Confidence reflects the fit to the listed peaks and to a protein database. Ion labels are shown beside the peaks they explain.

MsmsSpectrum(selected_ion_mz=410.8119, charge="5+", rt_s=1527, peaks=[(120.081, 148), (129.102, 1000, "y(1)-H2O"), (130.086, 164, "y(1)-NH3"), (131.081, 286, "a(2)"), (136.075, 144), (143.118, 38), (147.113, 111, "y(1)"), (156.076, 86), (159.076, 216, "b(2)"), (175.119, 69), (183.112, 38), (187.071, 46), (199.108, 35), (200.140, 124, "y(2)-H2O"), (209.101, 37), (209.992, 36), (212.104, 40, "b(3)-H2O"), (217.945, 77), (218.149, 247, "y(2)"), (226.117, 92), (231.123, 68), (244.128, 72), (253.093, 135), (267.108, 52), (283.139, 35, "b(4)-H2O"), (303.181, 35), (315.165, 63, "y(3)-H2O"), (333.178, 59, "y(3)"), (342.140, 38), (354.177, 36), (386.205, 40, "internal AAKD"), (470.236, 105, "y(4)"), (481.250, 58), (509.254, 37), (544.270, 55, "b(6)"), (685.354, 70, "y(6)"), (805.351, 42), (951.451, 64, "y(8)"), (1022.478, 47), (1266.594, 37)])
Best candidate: ASAAKDALGDKAHESKHDAK
How sure: highly likely, 90%
Competing matches: none found
Calculated monoisotopic mass: 2049.0239 Da
Error: -0.4 ppm
Matched intensity: 64%
Bond coverage: 8 of 19
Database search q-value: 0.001
Measured neutral mass: 2049.023 Da

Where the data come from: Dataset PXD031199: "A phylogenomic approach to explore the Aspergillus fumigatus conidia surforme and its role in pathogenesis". Experimental condition: material: conidial surface peptides (trypsin shaving); medium: potato dextrose agar. Protein digestion was performed with trypsin. The instrument used was Q Exactive HF.